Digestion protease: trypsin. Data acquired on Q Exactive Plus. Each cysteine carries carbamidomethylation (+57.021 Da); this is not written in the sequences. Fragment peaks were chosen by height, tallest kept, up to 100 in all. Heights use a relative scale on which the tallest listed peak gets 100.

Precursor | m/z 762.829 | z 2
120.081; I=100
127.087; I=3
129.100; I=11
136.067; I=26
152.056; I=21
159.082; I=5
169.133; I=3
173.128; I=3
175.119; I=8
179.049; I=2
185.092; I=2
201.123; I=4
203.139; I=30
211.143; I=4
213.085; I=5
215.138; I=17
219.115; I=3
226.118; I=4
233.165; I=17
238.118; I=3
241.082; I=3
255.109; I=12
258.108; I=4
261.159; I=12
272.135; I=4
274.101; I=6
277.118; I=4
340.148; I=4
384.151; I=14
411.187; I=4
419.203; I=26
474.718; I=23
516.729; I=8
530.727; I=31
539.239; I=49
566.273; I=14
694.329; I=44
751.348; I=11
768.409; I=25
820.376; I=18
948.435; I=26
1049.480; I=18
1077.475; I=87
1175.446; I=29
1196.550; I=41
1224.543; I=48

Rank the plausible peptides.
DRFFQGS(ph)QEFLA (confidence 0.99)

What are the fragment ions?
{"120.081": "Imm-F", "203.139": "y2", "233.165": "int. FL-CO", "255.109": "b2-NH3", "258.108": "int. QE", "261.159": "int. FL", "272.135": "b2", "277.118": "int. EF", "419.203": "b3", "474.718": "b8-H3PO4^2", "539.239": "b9-H3PO4^2", "566.273": "b4", "694.329": "b5", "751.348": "b6", "820.376": "b7-H3PO4", "948.435": "b8-H3PO4", "1077.475": "b9-H3PO4", "1175.446": "b9", "1224.543": "b10-H3PO4"}